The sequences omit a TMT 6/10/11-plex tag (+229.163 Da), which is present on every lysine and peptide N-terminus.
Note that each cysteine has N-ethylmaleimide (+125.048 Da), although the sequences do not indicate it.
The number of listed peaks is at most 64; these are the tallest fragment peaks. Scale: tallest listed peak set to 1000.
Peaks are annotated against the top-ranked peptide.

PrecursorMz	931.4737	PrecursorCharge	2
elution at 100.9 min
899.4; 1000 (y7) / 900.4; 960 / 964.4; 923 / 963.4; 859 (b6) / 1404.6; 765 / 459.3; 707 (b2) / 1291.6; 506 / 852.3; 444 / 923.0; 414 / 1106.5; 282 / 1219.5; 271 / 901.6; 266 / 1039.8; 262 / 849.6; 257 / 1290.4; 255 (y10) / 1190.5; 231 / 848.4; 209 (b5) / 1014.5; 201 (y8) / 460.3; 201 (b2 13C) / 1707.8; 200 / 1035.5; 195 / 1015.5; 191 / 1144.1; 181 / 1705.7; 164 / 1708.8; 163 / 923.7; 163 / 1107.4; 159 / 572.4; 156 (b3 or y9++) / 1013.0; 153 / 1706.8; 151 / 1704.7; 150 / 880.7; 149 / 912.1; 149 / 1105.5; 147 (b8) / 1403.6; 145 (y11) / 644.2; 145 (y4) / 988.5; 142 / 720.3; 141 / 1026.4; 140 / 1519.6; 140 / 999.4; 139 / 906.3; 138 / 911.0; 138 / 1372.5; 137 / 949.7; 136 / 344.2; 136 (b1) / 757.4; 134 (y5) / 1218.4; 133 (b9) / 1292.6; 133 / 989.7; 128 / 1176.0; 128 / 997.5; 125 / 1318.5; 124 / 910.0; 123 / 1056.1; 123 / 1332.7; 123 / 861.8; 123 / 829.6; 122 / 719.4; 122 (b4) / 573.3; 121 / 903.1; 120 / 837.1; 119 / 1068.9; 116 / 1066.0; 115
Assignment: NDIFEDAAILCQR
Reliability: secure
Mods: only the fixed ones
Molecular formula: C78[13C]4H129N20[15N]O26S
Mass error: +4.6 ppm
Bond coverage: 8 of 12
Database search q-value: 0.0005
From protein: Exocyst complex component 5 (Exoc5, Q3TPX4)
Position in protein: 244-256
Neutral mass: 1860.933 Da
Residues the ladder does not order: L10-R13

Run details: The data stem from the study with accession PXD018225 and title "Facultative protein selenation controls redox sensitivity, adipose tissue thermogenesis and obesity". The sample under study is from Mus musculus. The peptides result from digestion with trypsin. Peptides were fragmented with CID and the spectra were recorded on LTQ Orbitrap Velos. MS2 resolution: low (0.5 m/z tolerance).